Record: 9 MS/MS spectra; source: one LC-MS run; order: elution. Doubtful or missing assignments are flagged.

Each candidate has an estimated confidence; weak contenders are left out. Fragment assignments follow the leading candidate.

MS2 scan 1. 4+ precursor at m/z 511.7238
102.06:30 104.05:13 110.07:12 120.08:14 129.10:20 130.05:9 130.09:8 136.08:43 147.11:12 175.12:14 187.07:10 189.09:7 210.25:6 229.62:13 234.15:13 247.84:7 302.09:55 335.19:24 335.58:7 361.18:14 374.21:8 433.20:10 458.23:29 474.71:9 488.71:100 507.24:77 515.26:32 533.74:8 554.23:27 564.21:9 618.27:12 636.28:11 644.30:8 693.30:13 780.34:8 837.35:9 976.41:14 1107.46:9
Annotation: 102.06 E immonium, 104.05 M immonium, 110.07 H immonium, 129.10 y1-18, 130.09 y1-17, 147.11 y1, 187.07 int GE, 189.09 int TS, 234.15 y2, 335.19 y3, 433.20 y4-17, 488.71 b8^2, 507.24 y5, 554.23 b9^2, 618.27 y6-18, 636.28 y6, 693.30 y7, 780.34 y8, 837.35 y9, 976.41 b8, 1107.46 b9
Rank 1: DSLHHEEQMVGSGEGDTSK via the M+1 peak, secure
Observed mass: 2042.866 Da (M+1 peak) | Residues whose order the peaks leave open: D1-Q8, G15-D16

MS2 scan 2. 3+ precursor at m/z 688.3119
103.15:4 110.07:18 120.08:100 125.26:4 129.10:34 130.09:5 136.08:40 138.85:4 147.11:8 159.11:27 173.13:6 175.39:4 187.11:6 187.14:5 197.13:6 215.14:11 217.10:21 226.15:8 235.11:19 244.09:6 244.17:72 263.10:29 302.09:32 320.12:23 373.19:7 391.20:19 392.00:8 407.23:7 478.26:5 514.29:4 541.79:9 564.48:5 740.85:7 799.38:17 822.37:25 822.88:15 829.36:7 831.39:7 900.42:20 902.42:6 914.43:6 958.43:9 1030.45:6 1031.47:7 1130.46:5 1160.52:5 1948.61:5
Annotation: 120.08 F immonium, 129.10 y1-18, 130.09 y1-17, 136.08 Y immonium, 147.11 y1, 226.15 y2-18, 235.11 a2, 244.09 int EN, 244.17 y2, 263.10 b2, 320.12 b3, 407.23 y3, 478.26 y4, 740.85 y12^2, 822.37 y13^2, 900.42 y15^2
Rank 1: FDGVYC(+57.02)ENKDDQLAYPK via the M+1 peak, secure
Observed mass: 2061.914 Da (M+1 peak) | Residues whose order the peaks leave open: F1-D2, C6-L13

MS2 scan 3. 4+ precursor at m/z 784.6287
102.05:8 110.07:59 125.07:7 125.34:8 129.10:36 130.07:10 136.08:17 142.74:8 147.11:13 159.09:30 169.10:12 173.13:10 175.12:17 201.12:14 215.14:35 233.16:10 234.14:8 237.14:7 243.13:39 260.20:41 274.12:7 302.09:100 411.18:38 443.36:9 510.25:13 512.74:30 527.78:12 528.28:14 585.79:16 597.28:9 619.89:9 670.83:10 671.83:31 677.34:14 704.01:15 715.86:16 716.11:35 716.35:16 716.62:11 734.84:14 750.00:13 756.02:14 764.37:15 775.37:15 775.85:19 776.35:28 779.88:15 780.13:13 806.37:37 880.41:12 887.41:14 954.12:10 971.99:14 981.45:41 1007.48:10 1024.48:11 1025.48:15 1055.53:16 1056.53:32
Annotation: 102.05 E immonium, 110.07 H immonium, 129.10 y1-18, 147.11 y1, 159.09 W immonium, 260.20 y2, 274.12 b2, 411.18 b3, 510.25 b4, 512.74 b8^2, 704.01 y18^3, 715.86 y24^4, 716.11 y24^4 13C, 716.35 y24^4 13C2, 779.88 precursor-17^4, 780.13 precursor-17^4 13C, 887.41 b7, 954.12 y24^3, 1024.48 b8, 1025.48 b8 13C, 1055.53 y18^2
Rank 1: WSHVTFEHPATFDTLAM(+15.99)EENKKEEIK via the M+2 peak, favoured or WSHVTFEHPATFDTLAM(+15.99)EEN(+0.98)KKEEIK via the M+1 peak, outside chance
Either deamidation, or the instrument picked a heavier isotope.
Observed mass: 3134.486 Da (M+2 peak)

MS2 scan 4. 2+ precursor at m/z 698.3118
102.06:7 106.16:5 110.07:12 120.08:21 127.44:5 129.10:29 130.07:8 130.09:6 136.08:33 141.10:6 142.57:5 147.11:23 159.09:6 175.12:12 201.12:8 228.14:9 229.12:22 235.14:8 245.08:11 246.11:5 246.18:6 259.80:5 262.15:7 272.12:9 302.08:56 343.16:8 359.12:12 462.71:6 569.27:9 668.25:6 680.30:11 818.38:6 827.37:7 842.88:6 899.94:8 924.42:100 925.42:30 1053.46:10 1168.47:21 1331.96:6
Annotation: 102.06 E immonium, 120.08 F immonium, 159.09 W immonium, 175.12 y1, 228.14 b3, 262.15 y2, 343.16 b4, 462.71 y7^2, 680.30 y5, 827.37 y6, 924.42 y7, 1053.46 y8, 1168.47 y9
Rank 1: GGIDEPFAW(+31.99)ESR, probable
Observed mass: 1394.609 Da | Residues whose order the peaks leave open: G1-I3, A8-E10

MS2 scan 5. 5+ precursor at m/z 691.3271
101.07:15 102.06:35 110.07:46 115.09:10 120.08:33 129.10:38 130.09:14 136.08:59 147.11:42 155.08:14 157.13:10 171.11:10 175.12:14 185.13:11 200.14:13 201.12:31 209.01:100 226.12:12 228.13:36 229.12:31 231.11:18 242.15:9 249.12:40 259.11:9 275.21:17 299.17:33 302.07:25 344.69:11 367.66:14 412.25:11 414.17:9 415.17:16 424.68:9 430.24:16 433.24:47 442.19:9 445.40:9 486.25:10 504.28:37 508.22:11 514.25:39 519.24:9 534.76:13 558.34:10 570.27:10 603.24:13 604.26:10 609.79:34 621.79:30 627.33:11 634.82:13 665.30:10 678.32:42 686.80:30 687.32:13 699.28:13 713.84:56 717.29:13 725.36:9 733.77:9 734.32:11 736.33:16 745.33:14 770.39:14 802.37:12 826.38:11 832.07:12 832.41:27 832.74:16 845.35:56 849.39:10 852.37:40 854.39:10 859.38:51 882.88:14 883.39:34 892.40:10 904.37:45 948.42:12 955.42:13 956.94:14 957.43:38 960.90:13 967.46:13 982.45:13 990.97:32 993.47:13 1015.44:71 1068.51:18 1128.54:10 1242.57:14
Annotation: 101.07 Q immonium, 102.06 E immonium, 110.07 H immonium, 129.10 y1-18, 130.09 y1-17, 136.08 Y immonium, 147.11 y1, 226.12 int PAG, 228.13 int IGG, 275.21 y2, 299.17 int QIG, 414.17 b7-18^2, 415.17 int GGYH, 442.19 int PAGSE, 504.28 int INIY, 508.22 b9^2, 621.79 y10^2, 678.32 y11^2, 686.80 b12^2, 699.28 b6-18, 713.84 y12^2, 717.29 b6, 736.33 b13^2, 770.39 y13^2, 826.38 y14-17^2, 832.07 y23^3, 845.35 b7, 852.37 y7, 883.39 b17-18^2, 892.40 b17^2, 948.42 b18-17^2, 956.94 b18^2, 957.43 b18^2 13C, 982.45 y18-17^2, 990.97 y18^2, 1015.44 b9, 1128.54 y9, 1242.57 y10
Rank 1: YAHEDTQIGGYHVPAGSEIAINIYGC(+57.02)NMDKK via the M+1 peak, secure
Observed mass: 3451.599 Da (M+1 peak) | Residues whose order the peaks leave open: Y1-T6, G10-H12, P14-S17, I23-Y24, G25-D29

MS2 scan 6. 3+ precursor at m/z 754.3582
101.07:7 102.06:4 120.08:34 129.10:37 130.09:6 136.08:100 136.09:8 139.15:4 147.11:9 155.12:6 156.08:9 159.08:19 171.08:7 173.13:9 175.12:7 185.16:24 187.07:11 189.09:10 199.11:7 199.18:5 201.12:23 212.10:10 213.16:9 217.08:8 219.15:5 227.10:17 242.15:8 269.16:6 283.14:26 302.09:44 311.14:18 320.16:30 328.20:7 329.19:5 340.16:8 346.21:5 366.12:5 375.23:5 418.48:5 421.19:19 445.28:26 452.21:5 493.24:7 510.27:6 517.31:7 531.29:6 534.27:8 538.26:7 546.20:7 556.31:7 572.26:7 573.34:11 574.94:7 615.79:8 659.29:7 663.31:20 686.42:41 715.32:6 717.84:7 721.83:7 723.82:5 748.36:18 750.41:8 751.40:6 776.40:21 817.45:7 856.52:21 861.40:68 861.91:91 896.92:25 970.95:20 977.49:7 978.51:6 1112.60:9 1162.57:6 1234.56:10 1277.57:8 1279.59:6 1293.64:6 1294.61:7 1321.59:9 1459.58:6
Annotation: 102.06 E immonium, 120.08 F immonium, 129.10 a2, 136.08 Y immonium, 175.12 y1, 320.16 b3, 375.23 y3, 510.27 a5, 517.31 y5, 538.26 b5, 748.36 y14^2, 817.45 y8, 861.40 y16^2, 861.91 y16^2 13C, 896.92 y17^2, 1162.57 y11, 1277.57 y12
Rank 1: GVYFAPEFADETDGKDAASLR via the M+2 peak, secure
Observed mass: 2260.053 Da (M+2 peak) | Residues whose order the peaks leave open: G1-Y3, P6-E7, F8-A9, E11-D13, G14-D16, S19-L20

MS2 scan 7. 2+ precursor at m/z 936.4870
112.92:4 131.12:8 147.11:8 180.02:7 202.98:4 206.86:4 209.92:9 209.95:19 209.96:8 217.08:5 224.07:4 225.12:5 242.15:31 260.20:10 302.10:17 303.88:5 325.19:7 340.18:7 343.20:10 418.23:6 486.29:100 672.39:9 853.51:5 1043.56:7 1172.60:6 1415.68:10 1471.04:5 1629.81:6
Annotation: 147.11 y1, 225.12 b2-17, 242.15 b2, 260.20 y2, 325.19 b3-18, 340.18 int PEI, 343.20 b3, 486.29 y4, 672.39 y6, 1043.56 y9, 1172.60 y10, 1415.68 y12, 1629.81 y14
Rank 1: LQTLDQEEELSVPEIK via the M+1 peak, secure
Observed mass: 1870.959 Da (M+1 peak) | Residues whose order the peaks leave open: L1-Q2, D5-Q6, E8-L10, S11-V12, P13-E14

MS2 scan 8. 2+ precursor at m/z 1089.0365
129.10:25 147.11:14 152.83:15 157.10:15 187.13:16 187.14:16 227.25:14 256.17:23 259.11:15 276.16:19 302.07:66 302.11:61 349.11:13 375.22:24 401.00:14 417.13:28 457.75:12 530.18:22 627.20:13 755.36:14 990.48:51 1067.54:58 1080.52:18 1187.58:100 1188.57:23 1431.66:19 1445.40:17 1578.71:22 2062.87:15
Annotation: 129.10 a1, 147.11 y1, 157.10 b1, 256.17 b2, 276.16 y2, 375.22 y3, 990.48 b8, 1080.52 precursor-17^2, 1187.58 y11, 1431.66 y13, 1578.71 y14
Rank 1: (+43.01)-LVSQKFEDPAEGEDTLVEK, outside chance
Observed mass: 2176.058 Da

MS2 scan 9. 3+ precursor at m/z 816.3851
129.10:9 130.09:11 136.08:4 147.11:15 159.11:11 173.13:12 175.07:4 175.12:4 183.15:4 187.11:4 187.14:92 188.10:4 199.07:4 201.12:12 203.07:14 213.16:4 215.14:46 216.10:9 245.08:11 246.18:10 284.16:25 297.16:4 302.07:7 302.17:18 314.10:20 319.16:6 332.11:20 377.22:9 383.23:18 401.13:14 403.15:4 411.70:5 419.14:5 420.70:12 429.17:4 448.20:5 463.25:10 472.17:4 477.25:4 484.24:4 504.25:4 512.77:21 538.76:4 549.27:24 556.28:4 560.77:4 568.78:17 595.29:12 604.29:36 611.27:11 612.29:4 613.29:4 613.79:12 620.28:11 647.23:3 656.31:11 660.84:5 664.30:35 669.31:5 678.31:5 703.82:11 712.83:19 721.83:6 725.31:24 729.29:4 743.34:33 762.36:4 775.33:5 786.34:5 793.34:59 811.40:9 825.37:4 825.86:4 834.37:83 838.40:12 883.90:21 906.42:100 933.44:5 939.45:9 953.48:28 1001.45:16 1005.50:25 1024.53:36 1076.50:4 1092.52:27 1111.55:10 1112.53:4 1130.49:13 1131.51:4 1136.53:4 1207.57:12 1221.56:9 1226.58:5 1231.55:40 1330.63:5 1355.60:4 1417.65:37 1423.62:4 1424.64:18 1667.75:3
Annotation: 129.10 y1-18, 130.09 y1-17, 147.11 y1, 159.11 int SV-28, 173.13 int TV-28, 175.07 int SD-28, 187.11 int SV, 188.10 a2, 199.07 b2-17, 201.12 int TV, 203.07 int SD, 213.16 int VL, 216.10 b2, 245.08 int DE, 246.18 y2, 297.16 b3-18, 314.10 int SDE-18, 332.11 int SDE, 377.22 y3, 403.15 int ASDE, 411.70 b8-18^2, 420.70 b8^2, 477.25 b9^2, 484.24 int PLASD, 504.25 b10-17^2, 512.77 b10^2, 549.27 y5, 556.28 b11^2, 613.79 b12^2, 656.31 b6, 664.30 y6, 669.31 b13-18^2, 678.31 b13^2, 712.83 b14-18^2, 721.83 b14^2, 743.34 b7, 762.36 b15-18^2, 775.33 y7-18, 793.34 y7, 883.90 b17-17^2, 906.42 y8, 953.48 b9, 1005.50 y9, 1024.53 b10, 1092.52 y10, 1111.55 b11, 1221.56 y11, 1226.58 b12, 1423.62 y13, 1424.64 b14-18
Rank 1: NTVGHFSPLASDESVLEDGDMVK, secure
Observed mass: 2446.133 Da | Residues whose order the peaks leave open: N1-T2, V3-F6, G19-D20

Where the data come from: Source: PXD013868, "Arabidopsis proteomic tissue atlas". Sample source (organism): Arabidopsis thaliana. Tissues homogenized, trypsin digested; full proteome fractionated by hydrophilic strong anion exchange (24 fractions), phosphopeptides IMAC-enriched and basic RP fractionated; native SEC (Superose 6, 80 fractions); DDA on Q Exactive HF. Conditions of this sample: strain: Columbia-0; genotype: wild type. The protein sample was treated with trypsin for digestion. Precursors were fragmented using HCD; instrument: Q Exactive HF.